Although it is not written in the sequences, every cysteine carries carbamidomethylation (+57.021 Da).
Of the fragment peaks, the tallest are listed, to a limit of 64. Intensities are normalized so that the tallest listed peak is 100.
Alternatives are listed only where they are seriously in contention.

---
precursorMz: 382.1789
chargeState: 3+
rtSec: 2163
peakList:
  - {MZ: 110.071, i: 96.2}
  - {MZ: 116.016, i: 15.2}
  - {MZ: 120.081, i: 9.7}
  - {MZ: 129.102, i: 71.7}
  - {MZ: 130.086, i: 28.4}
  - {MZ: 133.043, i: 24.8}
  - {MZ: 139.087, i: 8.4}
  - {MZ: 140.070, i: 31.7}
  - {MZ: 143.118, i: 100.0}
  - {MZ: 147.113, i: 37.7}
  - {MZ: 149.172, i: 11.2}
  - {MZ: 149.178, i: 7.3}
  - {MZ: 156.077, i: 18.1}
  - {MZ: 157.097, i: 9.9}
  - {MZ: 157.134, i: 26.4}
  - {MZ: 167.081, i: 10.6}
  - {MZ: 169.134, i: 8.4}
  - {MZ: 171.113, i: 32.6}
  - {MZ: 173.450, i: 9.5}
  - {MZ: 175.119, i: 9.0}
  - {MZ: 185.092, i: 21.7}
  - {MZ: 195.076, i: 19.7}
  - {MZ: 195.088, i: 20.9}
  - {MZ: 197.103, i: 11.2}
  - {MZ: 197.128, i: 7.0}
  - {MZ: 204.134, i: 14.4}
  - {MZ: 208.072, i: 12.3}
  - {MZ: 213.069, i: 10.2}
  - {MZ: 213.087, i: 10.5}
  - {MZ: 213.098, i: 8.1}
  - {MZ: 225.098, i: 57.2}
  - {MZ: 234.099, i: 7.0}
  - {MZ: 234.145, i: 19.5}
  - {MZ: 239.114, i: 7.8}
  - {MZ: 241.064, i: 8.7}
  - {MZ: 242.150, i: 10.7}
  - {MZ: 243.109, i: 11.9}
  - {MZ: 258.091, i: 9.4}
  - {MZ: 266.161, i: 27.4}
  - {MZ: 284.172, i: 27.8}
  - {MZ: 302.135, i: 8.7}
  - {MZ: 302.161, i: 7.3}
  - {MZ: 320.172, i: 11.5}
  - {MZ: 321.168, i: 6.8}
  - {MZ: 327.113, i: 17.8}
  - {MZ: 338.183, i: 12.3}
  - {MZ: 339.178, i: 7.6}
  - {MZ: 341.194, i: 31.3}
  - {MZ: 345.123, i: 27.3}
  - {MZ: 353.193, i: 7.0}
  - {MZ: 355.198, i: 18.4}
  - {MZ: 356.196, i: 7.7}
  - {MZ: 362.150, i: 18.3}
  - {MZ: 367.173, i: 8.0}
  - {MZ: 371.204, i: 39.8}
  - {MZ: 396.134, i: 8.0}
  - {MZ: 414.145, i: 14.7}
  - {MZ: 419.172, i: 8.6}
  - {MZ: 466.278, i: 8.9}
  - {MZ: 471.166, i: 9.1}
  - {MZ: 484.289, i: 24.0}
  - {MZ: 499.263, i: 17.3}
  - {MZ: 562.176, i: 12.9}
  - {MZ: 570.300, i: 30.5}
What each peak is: {"147.113": "y1 +K", "284.172": "y2 +H", "371.204": "y3 +S", "484.289": "y4 +L", "258.091": "b2 +CP", "345.123": "b3 +S", "562.176": "b5 +CG", "129.102": "y1-18", "130.086": "y1-17", "266.161": "y2-18", "353.193": "y3-18", "466.278": "y4-18", "327.113": "b3-18", "133.043": "a1", "320.172": "internal LSH-18", "338.183": "internal LSH", "110.071": "imm. H"}
Interpretation: CPSCGVLSHK
Est. probability: 99%
Mods: only the fixed ones
Theoretical neutral mass: 1143.5165 Da
Bond coverage: 7 of 9
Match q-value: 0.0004
Protein's organism: Fusobacterium nucleatum
Stretches of unproven order: C1-P2, C4-G5

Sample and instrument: In terms of species, the sample is from Fusobacterium nucleatum subsp. nucleatum ATCC 23726. Sample conditions: strain: ATCC 23726; material: cells; genome: NZ_CP028109.1. The protease here was trypsin. Instrument: Orbitrap Fusion (fragmentation by HCD).